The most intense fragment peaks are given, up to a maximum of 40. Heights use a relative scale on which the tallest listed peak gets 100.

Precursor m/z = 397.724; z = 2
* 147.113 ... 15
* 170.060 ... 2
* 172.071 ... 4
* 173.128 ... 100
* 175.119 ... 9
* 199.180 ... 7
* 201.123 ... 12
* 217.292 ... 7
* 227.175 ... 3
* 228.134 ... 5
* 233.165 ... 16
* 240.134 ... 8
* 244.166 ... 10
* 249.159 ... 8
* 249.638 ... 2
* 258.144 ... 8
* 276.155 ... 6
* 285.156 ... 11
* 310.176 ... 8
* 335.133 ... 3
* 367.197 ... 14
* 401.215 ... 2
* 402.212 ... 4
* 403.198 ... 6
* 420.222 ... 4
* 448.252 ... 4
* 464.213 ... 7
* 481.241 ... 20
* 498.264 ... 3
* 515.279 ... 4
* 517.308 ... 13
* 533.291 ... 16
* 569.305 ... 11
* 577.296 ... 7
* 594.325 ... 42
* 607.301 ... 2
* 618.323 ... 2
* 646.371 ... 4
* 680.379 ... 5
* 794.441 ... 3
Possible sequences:
1) SIINGYK [98%]
Chemical formula: C36H59N9O11
Calculated mass: 793.4334 Da
Matched intensity: 63%
Cleavages seen: 5 of 6
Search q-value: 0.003
Neutral mass: 793.433 Da
Cleavage: one end was not made by the enzyme
Order not shown by the fragments: S1-I2
Peak labels: 147.11 [y(1)], 172.07 [int. NG], 173.13 [a(2)], 199.18 [int. II-CO], 201.12 [b(2)], 227.18 [int. II], 228.13 [int. IN], 285.16 [int. ING], 310.18 [y(2)], 335.13 [int. NGY], 367.20 [y(3)], 464.21 [y(4)-NH3], 481.24 [y(4)], 577.30 [y(5)-NH3], 594.33 [y(5)], 794.44 [prec]

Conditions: Taxon: Homo sapiens. Sample conditions: material: cells; extract: streptavidin pull-down of biotinylated proteins. The peptides result from digestion with trypsin. The data come from Q Exactive HF. Charge deconvolution was applied to those fragments whose charge was readable.